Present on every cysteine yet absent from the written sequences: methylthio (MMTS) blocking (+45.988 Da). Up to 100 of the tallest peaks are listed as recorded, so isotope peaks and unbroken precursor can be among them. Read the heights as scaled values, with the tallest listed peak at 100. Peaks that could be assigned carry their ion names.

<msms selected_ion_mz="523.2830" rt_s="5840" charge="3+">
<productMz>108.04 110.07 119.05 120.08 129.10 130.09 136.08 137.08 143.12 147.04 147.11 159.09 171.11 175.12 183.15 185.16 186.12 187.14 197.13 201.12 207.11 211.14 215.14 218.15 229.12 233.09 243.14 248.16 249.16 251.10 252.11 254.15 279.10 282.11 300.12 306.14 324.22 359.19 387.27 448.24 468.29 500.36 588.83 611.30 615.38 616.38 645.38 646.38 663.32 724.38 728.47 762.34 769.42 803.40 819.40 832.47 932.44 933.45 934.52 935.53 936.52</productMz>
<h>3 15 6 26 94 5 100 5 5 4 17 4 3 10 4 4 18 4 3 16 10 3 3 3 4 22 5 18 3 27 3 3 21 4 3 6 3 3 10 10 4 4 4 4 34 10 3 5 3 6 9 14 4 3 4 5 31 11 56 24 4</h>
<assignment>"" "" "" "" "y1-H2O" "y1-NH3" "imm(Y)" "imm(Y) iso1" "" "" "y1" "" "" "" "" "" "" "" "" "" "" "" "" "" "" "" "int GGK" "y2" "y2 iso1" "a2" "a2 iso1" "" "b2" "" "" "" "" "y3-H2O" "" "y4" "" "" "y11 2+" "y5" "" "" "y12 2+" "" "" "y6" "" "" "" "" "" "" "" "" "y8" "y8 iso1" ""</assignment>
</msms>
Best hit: YDLGGKPLLYAETK - 99%
Modified residues: none
Calculated monoisotopic mass: 1566.8294 Da
Intensity explained: 54%
Bonds covered: 8 of 13
Protein's organism: Saccharomyces cerevisiae
Measured neutral mass: 1566.827 Da
Residues whose order the peaks leave open: Y1-D2, G4-K6, P7-L8, A11-E12

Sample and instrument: Taxon: Saccharomyces cerevisiae. The sample: material: whole cell lysate, affinity pulldown eluate; medium: YPD; time: mid-exponential phase. The digesting enzyme was trypsin. Which instrument? Q Exactive.